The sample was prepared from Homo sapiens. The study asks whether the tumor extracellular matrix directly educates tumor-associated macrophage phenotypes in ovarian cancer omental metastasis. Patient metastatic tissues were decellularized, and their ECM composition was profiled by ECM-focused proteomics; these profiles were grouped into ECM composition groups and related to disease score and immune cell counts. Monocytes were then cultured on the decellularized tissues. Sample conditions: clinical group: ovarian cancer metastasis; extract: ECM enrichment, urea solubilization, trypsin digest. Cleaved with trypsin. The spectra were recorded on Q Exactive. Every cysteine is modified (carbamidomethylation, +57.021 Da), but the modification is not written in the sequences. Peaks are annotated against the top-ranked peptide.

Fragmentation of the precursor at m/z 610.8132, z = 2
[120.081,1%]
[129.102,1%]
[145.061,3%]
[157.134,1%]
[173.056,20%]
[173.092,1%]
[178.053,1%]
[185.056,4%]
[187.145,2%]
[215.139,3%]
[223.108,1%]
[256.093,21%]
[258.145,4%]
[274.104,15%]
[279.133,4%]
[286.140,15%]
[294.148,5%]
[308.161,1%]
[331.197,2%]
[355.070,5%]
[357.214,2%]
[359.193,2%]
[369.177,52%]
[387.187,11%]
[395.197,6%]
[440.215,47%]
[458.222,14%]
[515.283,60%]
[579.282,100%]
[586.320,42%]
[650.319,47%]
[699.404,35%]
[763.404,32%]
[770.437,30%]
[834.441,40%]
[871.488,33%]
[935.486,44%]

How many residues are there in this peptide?
Peptide length = 11 residues.

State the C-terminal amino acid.
K, that is, lysine.

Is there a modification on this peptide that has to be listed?
Yes. Mods: carbamylation on the N-terminus and oxidation on M10.

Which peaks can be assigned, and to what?
294.148 y2 +M[Oxidation]K, 395.197 y3 +T, 579.282 y5 +PS, 650.319 y6 +A, 763.404 y7 +L, 834.441 y8 +A, 935.486 y9 +T, 173.056 b1 +[Carbamyl]-E, 286.140 b2 +I, 387.187 b3 +T, 458.222 b4 +A, 129.102 y1-H2O, 331.197 y3-CH4SO, 515.283 y5-CH4SO, 586.320 y6-CH4SO, 699.404 y7-CH4SO, 770.437 y8-CH4SO, 871.488 y9-CH4SO, 369.177 b3-H2O, 440.215 b4-H2O, 145.061 a1, 258.145 a2, 359.193 a3, 173.092 internal-TA, 187.145 internal-IT-CO, 215.139 internal-IT, 357.214 internal-TALA

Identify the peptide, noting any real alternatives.
[Carbamyl]-EITALAPSTM[Oxidation]K
Conf.: good, 90%

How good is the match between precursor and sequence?
Calculated m/z 610.8132 implies an error of 0.0 ppm.